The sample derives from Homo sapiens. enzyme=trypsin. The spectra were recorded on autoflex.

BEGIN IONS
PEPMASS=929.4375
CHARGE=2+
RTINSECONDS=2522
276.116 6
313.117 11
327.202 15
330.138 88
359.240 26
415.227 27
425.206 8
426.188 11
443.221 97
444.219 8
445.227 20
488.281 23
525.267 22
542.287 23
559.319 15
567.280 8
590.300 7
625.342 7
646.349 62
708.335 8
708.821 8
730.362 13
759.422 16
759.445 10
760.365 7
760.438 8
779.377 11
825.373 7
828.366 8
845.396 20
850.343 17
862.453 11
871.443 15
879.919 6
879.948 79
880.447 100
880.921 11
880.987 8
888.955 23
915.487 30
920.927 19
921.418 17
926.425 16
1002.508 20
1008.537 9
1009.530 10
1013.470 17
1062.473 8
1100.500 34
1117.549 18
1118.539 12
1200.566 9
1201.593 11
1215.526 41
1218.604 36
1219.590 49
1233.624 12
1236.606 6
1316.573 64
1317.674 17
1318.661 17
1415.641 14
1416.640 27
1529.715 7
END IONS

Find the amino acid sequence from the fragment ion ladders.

Precursor m/z 929.4375, charge 2+, neutral mass 1856.860 Da.

The y series goes from the C-terminus, and its starting value is water plus a proton (19.018):
y(n) 359.240: +340.222 = a gap that this step does not resolve
y(n) 488.281: +129.041 = E
y(n) 559.319: +71.038 = A
y(n) 646.349: +87.030 = S
y(n) 759.445: +113.096 = L/I
y(n) 926.425: +166.980 = S(+79.97)
y(n) 1013.470: +87.045 = S
y(n) 1100.500: +87.030 = S
y(n) 1215.526: +115.026 = D
y(n) 1316.573: +101.047 = T
y(n) 1415.641: +99.068 = V
From the end of the y ladder to the whole peptide (MH+): 442.23 = a gap that this step does not resolve

We read the b series from the N-terminus, starting from a proton (1.007):
b(n) 330.138: +329.131 = a gap that this step does not resolve
b(n) 443.221: +113.083 = L/I
b(n) 542.287: +99.066 = V
b(n) 845.396: +303.109 = a gap that this step does not resolve

Reading, N- to C-terminus: {329.131}LVTDSSS(+79.97)LSAE{340.222} (unresolved stretches are given as masses). L is written for L/I.

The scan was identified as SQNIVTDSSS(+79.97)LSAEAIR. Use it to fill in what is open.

329.131: SQN, 329.134 by calculation
340.222: AIR, 340.222 by calculation
Its calculated mass is 1856.852 Da, and the precursor gives 1856.860.

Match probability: 0.90
Not ruled out: SQNIVTDSS(+79.97)SLSAEAIR [0.10]
Fragment matches (first sequence): prec-98^2+ 880.45 | b4 443.22 | b3 330.14 | y12 1316.57 | y6 646.35 | y11 1215.53 | y12-98 1218.60 | y10 1100.50 | y9-98 915.49 | a4 415.23 | y3 359.24 | y4 488.28 | b5 542.29 | b5-17 525.27 | y10-98 1002.51 | b8 845.40 | prec-17^2+ 920.93 | y11-98 1117.55 | y13-98 1317.67 | y9 1013.47 | y8 926.43 | y5 559.32 | int. NIV 327.20 | y13 1415.64 | b3-17 313.12 | b12-98 1201.59 | y7 759.45 | b8-17 828.37 | b4-18 425.21 | y13^2+ 708.34 | b6-18 625.34